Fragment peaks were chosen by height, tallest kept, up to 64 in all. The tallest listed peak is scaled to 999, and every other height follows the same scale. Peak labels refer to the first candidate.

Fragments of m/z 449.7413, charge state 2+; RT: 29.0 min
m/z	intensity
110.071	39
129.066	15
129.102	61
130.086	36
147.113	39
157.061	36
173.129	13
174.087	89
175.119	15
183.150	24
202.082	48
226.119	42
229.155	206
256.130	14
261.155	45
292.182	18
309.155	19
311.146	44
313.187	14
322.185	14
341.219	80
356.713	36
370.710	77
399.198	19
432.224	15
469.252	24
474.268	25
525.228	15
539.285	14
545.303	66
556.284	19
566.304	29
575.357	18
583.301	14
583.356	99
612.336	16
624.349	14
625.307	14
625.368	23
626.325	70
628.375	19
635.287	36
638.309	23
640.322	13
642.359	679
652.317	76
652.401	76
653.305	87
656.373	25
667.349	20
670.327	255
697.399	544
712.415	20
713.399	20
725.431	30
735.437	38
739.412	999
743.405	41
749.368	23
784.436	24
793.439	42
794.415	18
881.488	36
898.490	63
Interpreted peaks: 229.155 y2; 697.399 y7; 784.436 y8; 202.082 b2; 583.301 b6; 670.327 b7; 652.317 b7-H2O; 653.305 b7-NH3; 749.368 b8-H2O; 174.087 a2; 469.252 int PRAGS; 566.304 int PRAGSP
Sequence: NSPRAGSPL
Probability correct: 0.98
PTMs: none
Chemical formula: C37H63N13O13
Theoretical neutral mass: 897.4668 Da
Precursor error: +1.4 ppm
Share of listed intensity explained: 30%
Bond coverage: 4 of 8
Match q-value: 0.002
Source protein: Rho GTPase-activating protein 35 (ARHGAP35, Q9NRY4)
Position in protein: 969-977
Organism: Homo sapiens
Measured neutral mass: 897.468 Da

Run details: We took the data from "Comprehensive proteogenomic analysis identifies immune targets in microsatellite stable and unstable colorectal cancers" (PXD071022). This sample is of Homo sapiens origin. The peptides were measured without protease digestion. These spectra were measured on Orbitrap Ascend.